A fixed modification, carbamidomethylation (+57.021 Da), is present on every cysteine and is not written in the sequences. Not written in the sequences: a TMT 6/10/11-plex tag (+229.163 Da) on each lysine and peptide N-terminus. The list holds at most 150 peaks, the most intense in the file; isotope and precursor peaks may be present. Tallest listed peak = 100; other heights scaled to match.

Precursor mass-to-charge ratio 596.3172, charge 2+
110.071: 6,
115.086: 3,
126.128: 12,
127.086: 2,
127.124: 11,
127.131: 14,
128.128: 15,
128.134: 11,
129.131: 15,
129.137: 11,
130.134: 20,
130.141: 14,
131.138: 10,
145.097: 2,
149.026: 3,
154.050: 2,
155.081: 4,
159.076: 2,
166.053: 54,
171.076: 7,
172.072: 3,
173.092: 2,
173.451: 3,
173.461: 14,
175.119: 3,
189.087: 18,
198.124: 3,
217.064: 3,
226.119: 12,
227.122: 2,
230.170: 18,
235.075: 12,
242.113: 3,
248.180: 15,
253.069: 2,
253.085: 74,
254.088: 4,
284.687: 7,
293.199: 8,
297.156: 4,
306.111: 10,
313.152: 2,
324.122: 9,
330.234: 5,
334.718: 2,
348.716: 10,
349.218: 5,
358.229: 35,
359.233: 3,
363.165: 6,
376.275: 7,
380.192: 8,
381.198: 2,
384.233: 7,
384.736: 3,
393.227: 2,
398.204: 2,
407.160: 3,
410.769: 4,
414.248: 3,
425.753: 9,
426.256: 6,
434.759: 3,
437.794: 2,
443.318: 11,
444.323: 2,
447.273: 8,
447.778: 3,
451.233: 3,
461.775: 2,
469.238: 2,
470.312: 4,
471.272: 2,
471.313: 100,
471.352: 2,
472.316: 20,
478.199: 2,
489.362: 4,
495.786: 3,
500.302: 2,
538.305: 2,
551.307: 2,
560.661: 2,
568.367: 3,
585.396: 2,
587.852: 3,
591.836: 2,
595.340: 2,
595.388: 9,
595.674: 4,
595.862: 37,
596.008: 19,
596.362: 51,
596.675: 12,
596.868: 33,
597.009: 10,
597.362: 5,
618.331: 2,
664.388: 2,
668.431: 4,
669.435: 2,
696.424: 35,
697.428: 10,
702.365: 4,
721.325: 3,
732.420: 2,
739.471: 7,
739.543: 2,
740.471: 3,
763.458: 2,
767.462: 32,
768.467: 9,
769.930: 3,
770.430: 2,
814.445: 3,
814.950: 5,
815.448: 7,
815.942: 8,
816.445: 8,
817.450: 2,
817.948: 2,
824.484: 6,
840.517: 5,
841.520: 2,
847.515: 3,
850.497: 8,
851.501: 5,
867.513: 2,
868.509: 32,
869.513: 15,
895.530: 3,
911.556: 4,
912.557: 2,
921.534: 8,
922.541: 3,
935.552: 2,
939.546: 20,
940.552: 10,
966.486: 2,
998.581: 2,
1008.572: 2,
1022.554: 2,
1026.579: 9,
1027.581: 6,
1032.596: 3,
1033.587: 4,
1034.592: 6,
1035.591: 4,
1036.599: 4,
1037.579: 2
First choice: QIPQATASM[Oxidation]
Match confidence: confident, 99%
Modifications: oxidation on M9
Elemental formula: C47[13C]4H87N12[15N]O17S
Theoretical neutral mass: 1190.6168 Da
Precursor error: +2.5 ppm
Matched intensity: 62%
Bond coverage: 8 of 8
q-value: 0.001
Protein's organism: Homo sapiens
Cleavage: one end was not made by the enzyme
Ions assigned:
- 126.128: tag reporter
- 127.124: tag reporter
- 127.131: tag reporter
- 128.128: tag reporter
- 128.134: tag reporter
- 129.131: tag reporter
- 129.137: tag reporter
- 130.134: tag reporter
- 130.141: tag reporter
- 131.138: tag reporter
- 145.097: int AT-CO
- 155.081: int AT-H2O
- 159.076: int AS
- 166.053: y1
- 173.092: int AT
- 189.087: y2-CH4SO
- 198.124: int PQ-CO
- 226.119: int PQ
- 227.122: int PQ isotope
- 230.170: whole tag
- 235.075: y2-H2O
- 253.085: y2
- 254.088: y2 isotope
- 297.156: int PQA
- 306.111: y3-H2O
- 324.122: y3
- 330.234: a1
- 358.229: b1
- 359.233: b1 isotope
- 398.204: int PQAT
- 407.160: y4-H2O
- 443.318: a2
- 444.323: a2 isotope
- 469.238: int PQATA
- 471.313: b2
- 472.316: b2 isotope
- 478.199: y5-H2O
- 568.367: b3
- 668.431: a4
- 669.435: a4 isotope
- 696.424: b4
- 697.428: b4 isotope
- 721.325: y7
- 739.471: a5
- 740.471: a5 isotope
- 767.462: b5
- 768.467: b5 isotope
- 840.517: a6
- 841.520: a6 isotope
- 850.497: b6-H2O
- 851.501: b6-H2O isotope
- 868.509: b6
- 869.513: b6 isotope
- 911.556: a7
- 912.557: a7 isotope
- 921.534: b7-H2O
- 922.541: b7-H2O isotope
- 939.546: b7
- 940.552: b7 isotope
- 998.581: a8
- 1008.572: b8-H2O
- 1026.579: b8
- 1027.581: b8 isotope

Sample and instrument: Organism: Homo sapiens. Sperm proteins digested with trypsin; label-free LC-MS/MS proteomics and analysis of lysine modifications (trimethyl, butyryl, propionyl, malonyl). Conditions of this sample: material: sperm from semen; clinical group: normal. Enzymatic digestion was performed using trypsin. Instrument = Orbitrap Fusion; fragmentation = HCD.